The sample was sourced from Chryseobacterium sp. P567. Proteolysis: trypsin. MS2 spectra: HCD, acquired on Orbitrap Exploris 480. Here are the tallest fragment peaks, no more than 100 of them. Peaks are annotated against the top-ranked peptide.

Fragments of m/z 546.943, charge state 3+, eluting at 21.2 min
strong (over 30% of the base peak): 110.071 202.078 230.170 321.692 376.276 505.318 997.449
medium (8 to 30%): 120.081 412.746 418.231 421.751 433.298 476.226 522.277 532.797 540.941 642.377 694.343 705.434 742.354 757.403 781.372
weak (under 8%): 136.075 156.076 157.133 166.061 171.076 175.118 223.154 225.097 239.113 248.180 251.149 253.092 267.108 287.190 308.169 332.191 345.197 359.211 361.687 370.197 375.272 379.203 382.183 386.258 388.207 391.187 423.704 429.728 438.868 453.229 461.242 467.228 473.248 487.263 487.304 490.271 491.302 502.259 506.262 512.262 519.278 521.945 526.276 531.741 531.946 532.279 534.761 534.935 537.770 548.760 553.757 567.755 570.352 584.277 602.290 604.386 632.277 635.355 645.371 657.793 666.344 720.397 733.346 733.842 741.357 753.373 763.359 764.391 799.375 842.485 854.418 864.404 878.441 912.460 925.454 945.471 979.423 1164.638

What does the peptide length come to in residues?
10 residues.

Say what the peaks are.
110.071 [imm H] | 120.081 [imm F] | 225.097 [internal-DH-CO] | 230.170 [cleaved tag] | 239.113 [internal-HE-CO] | 253.092 [internal-DH] | 267.108 [internal-HE] | 287.190 [b1] | 321.692 [y3^2+] | 370.197 [y4-H2O^2+] | 376.276 [y1] | 379.203 [y4^2+] | 418.231 [b2] | 429.728 [y5^2+] | 473.248 [y6^2+] | 487.304 [y2-H2O] | 505.318 [y2] | 519.278 [a3] | 537.770 [y7-H2O^2+] | 540.941 [p-H2O^3+] | 567.755 [b8^2+] | 602.290 [y8-H2O^2+] | 632.277 [b9^2+] | 642.377 [y3] | 666.344 [a4] | 694.343 [b4] | 757.403 [y4] | 763.359 [b5-H2O] | 781.372 [b5] | 864.404 [b6-H2O] | 997.449 [b7]

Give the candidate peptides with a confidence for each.
[TMT6plex]-GMEFSTDHEK[TMT6plex]
Confidence: confident

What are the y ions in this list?
y1, y2, y3, y4, y5 and y6.

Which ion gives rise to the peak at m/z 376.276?
m/z 376.276 corresponds to y1, i.e. the last residue (K), charge 1+.